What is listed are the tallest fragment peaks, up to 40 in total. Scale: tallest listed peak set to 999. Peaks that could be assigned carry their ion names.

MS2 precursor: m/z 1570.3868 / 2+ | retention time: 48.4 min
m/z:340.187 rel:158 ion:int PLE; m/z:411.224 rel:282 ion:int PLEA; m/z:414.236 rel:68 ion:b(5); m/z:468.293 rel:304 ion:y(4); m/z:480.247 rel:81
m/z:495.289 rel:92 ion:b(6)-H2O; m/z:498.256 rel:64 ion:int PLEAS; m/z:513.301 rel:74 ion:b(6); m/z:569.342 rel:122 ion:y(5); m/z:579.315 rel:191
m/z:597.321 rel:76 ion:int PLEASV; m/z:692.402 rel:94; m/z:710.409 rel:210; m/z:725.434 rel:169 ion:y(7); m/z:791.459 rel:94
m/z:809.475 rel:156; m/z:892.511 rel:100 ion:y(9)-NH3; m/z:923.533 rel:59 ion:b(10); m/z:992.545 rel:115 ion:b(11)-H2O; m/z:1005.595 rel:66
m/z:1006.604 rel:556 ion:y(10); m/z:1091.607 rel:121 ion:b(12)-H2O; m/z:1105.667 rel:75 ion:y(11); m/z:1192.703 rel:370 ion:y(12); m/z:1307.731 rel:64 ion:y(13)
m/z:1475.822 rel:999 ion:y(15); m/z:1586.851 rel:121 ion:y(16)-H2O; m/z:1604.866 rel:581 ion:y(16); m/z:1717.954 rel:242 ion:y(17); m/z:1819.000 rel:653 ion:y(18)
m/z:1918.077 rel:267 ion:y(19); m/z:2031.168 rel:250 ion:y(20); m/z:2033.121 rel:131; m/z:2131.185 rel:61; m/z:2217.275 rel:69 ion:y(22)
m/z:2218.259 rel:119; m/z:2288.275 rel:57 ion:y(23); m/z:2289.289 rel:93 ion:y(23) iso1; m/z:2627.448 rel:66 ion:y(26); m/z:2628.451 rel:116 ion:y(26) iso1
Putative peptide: IVGGSVPLEASVLVTIEPADSVPALGVTPPVR
Certainty: 0.99
Precursor error: +1.6 ppm
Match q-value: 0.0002
Precursor neutral mass: 3138.759 Da
Stretches of unproven order: I1-S5, P7-E9, S11-V12, P18-A19, P23-L25, G26-V27, P29-R32

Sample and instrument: The sample under study is from Sus scrofa domesticus. Experimental condition: material: decellularized heart extracellular matrix hydrogel. The proteins underwent trypsin digestion. Spectra were recorded on Q Exactive HF using HCD fragmentation.